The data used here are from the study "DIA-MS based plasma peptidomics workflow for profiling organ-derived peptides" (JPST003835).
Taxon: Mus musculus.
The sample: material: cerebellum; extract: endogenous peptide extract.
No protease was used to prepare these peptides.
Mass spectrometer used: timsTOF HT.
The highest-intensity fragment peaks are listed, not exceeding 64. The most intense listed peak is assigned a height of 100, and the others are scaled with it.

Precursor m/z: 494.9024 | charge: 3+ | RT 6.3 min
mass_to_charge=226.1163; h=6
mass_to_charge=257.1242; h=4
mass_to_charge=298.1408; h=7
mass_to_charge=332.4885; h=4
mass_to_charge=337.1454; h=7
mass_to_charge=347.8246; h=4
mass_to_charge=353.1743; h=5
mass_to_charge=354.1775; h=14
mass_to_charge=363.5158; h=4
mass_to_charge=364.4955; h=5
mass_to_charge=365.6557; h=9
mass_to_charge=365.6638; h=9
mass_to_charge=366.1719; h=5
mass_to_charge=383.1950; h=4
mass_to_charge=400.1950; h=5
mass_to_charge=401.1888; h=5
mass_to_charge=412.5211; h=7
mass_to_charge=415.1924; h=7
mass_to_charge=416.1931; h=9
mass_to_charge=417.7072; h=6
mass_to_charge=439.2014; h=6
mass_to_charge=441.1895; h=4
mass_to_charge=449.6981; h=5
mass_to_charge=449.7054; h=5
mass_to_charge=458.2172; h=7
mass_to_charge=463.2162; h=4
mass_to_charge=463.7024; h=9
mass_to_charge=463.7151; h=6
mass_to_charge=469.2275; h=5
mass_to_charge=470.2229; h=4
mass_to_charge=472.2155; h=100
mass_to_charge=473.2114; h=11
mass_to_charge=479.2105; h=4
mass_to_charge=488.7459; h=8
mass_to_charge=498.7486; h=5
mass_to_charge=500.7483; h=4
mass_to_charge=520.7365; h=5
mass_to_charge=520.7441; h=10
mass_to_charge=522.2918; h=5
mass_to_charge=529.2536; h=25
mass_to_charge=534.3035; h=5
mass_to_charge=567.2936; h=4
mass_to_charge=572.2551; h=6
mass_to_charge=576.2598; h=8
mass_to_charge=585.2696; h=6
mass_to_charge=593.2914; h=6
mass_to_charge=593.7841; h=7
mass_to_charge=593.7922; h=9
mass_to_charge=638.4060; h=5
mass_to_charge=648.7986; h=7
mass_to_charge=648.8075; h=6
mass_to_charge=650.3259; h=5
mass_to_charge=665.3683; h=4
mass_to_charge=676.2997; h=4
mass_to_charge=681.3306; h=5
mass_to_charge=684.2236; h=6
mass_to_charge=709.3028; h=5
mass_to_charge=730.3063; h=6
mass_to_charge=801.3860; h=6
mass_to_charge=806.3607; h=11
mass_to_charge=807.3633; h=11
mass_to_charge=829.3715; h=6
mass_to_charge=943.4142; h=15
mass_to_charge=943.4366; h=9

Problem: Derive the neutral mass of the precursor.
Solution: Taking the proton mass 1.00728 off the m/z and then multiplying by 3 gives 1481.685 Da.

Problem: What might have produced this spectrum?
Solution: HPPHM[+15.9949]NVNPQQPA
ID confidence: almost certain, 99%
Next best: none found

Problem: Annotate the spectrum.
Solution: 472.2155 (b8++), 943.4142 (b8+), 354.1775 (PQQ internal), 365.6557 (b6++), 463.7024 (b8-NH3++), 576.2598 (y10++), 415.1924 (b7++), 298.1408 (y3-NH3+), 648.7986 (b11++), 829.3715 (b7+), 730.3063 (b6+), 469.2275 (b4+), 709.3028 (PHM[+15.9949]NVN internal), 520.7365 (b9++)

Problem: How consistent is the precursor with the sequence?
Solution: Referenced to the computed m/z of 494.9017, the error is +1.3 ppm.

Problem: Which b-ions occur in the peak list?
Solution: b4, b6, b7, b8, b9 and b11.

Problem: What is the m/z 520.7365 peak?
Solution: That peak, m/z 520.7365, is b9++: the first 9 residues (HPPHMNVNP), charge 2+.